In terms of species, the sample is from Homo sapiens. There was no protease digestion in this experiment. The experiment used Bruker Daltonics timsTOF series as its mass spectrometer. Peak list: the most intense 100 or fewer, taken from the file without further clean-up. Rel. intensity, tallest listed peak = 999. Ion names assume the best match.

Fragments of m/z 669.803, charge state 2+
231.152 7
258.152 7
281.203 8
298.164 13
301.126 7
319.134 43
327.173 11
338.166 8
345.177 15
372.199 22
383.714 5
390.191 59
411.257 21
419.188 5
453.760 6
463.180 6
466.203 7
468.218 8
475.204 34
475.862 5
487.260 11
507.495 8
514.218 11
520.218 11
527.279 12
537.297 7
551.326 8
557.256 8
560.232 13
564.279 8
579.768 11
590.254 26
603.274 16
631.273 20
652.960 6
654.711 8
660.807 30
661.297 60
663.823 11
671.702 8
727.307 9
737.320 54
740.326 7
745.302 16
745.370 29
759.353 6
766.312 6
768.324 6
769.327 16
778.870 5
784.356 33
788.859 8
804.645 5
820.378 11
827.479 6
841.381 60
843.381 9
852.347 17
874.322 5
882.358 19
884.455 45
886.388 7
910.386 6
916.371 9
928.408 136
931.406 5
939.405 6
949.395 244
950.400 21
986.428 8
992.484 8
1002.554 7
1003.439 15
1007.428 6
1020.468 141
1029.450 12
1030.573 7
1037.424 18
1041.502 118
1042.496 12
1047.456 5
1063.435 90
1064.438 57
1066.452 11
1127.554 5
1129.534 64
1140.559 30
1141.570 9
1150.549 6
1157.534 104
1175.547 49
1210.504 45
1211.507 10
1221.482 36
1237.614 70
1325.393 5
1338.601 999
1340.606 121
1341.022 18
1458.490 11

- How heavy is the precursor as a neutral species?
  1337.591 Da, where the mass equals 2 times (m/z − 1.00728).

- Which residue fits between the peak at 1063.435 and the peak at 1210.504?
  It works out to 147.069, which fits phenylalanine (F) (residue mass 147.068).

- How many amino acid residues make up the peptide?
  It has 11 residues.

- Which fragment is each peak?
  [(1338.601, "precursor"), (949.395, "y8"), (1020.468, "b9"), (1157.534, "b10"), (1063.435, "y9"), (1129.534, "a10"), (661.297, "precursor-17^2"), (1064.438, "y9 iso1"), (737.320, "y6"), (1210.504, "y10"), (319.134, "y2"), (475.204, "y8^2"), (660.807, "precursor-18^2"), (590.254, "y5"), (372.199, "b3-18"), (950.400, "y8 iso1"), (631.273, "internal PDFAEA"), (852.347, "y7"), (1003.439, "b9-17"), (560.232, "internal PDFAE"), (487.260, "b4"), (820.378, "b7"), (1211.507, "y10 iso1"), (992.484, "a9"), (258.152, "b2-18"), (301.126, "y2-18"), (466.203, "b8-18^2"), (463.180, "internal DFAE"), (419.188, "internal FAEA"), (931.406, "b8-18")]

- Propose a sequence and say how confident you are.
  KFNPDFAEAHY (prob. 99%)

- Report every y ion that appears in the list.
  y2, y5, y6, y7, y8, y9 and y10.